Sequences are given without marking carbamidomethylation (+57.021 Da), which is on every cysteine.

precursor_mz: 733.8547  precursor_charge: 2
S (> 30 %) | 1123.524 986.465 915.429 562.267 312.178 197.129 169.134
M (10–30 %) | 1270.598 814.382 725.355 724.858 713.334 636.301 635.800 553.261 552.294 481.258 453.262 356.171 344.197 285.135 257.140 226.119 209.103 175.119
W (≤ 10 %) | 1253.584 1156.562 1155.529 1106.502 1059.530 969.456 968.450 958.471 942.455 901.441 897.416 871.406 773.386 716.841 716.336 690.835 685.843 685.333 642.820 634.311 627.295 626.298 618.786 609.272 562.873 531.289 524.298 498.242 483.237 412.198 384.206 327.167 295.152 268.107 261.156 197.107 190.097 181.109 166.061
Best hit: PVFHATTSQGEHR
Match probability: 90%
Modified residues: none
Elemental formula: C63H95N21O20
Monoisotopic mass: 1465.7062 Da
Mass error: -7.8 ppm
Intensity explained: 83%
From protein: Vitellogenin (RvY_01073-1, A0A1D1UL42)
Residues: 1127-1139
Species: Ramazzottius varieornatus
Measured neutral mass: 1465.695 Da
Interpreted peaks:
169.134  a2
175.119  y1
181.109  internal HA-CO
197.129  b2
209.103  internal HA
257.140  internal FH-CO
285.135  internal FH
295.152  y2-NH3
312.178  y2
344.197  b3
356.171  internal FHA
384.206  internal VFH
453.262  a4
481.258  b4
498.242  y4
524.298  a5
552.294  b5
553.261  y10-H2O++
562.267  y10++
609.272  y5-NH3
626.298  y5
635.800  y11++
636.301  y11++ iso1
685.333  y12++
713.334  y6
724.858  precursor-H2O++
725.355  precursor-H2O++ iso1
814.382  y7
897.416  y8-H2O
915.429  y8
968.450  y9-H2O
986.465  y9
1106.502  y10-NH3
1123.524  y10
1270.598  y11

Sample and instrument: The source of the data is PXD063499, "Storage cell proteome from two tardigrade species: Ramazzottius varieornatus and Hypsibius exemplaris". The study covers Ramazzottius varieornatus and Hypsibius exemplaris. Experimental condition: material: storage cells; treatment: starved 48 h. The protein sample was treated with trypsin for digestion. Fragmentation by HCD; spectra measured on Orbitrap Exploris 480.